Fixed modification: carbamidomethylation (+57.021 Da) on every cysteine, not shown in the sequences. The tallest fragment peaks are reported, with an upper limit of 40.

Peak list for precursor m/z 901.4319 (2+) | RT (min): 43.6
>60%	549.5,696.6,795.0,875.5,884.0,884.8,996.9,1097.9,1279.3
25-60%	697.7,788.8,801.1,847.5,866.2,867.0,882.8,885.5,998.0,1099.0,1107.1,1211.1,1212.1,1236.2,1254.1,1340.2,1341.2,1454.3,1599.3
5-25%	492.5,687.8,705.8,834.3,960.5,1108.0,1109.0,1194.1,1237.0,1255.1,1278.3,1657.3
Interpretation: TTFLELTNWFGCQGK
Estimated confidence: 99%
Alternatives: -
Modifications: only the fixed ones
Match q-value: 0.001
Order not shown by the fragments: T1-L6, C12-K15
Peaks accounted for: 492.5 y4 | 549.5 y5 | 687.8 b6-H2O | 696.6 y6 | 697.7 y6 isotope | 705.8 b6 | 788.8 b7-H2O | 882.8 y7 | 996.9 y8 | 998.0 y8 isotope | 1097.9 y9 | 1099.0 y9 isotope | 1254.1 b10 | 1255.1 b10 isotope

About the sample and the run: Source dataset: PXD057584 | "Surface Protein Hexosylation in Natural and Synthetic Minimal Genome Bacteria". The study's record names Mycoplasmoides genitalium G37 and Mycoplasma mycoides subsp. capri str. GM12. Experimental condition: strain: JCVI-Syn3A; material: membrane-enriched cell fraction; genotype: synthetic minimal genome; medium: SP4 medium with 3 mg/mL maltose; time: stationary phase; extract: trypsin/Lys-C digest, C18 cleanup. Digestion enzyme: trypsin. For these measurements the instrument was LTQ Orbitrap Velos Pro. Fragment tolerance: 0.5 m/z.